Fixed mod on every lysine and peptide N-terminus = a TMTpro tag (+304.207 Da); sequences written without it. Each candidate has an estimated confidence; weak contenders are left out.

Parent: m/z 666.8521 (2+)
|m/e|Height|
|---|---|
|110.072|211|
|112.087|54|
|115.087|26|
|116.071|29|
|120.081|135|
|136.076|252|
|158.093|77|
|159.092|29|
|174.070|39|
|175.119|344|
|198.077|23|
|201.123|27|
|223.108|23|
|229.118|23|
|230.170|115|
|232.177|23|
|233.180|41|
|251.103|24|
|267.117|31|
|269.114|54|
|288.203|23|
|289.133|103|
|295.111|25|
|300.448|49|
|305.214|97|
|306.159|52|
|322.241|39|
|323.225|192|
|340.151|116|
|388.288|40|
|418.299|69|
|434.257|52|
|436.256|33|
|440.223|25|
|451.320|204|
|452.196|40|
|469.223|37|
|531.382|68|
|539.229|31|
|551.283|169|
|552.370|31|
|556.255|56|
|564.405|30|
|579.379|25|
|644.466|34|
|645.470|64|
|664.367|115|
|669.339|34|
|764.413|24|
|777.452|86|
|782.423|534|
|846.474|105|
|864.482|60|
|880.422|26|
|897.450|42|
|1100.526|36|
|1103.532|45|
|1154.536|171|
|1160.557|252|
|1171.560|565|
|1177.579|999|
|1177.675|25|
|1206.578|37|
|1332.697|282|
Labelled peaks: y1 175.119, y2 306.159, y3 469.223, y4 556.255, y5 669.339, y6 782.423, y7 897.450, b1 436.256, b2 551.283, b3 664.367, b4 777.452, b5 864.482, y1-NH3 158.093, y2-NH3 289.133, y3-NH3 452.196, y4-NH3 539.229, y6-H2O 764.413, y7-NH3 880.422, y7-H2O++ 440.223, b5-H2O 846.474, p 1332.697, R-NH3 immonium 112.087, Y immonium 136.076, whole tag 305.214
Best match: MDILSYMR
Estimated confidence: 0.99
Mods: only the fixed ones
Monoisotopic mass: 1331.6902 Da
Precursor mass error: -0.4 ppm
Share of listed intensity explained: 40%
Bond coverage: 7 of 7
Neutral mass: 1331.690 Da

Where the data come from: Derived from Homo sapiens. The proteins underwent trypsin digestion. Spectrometer: Q Exactive HF-X. Charge deconvolution was applied to those fragments whose charge was readable.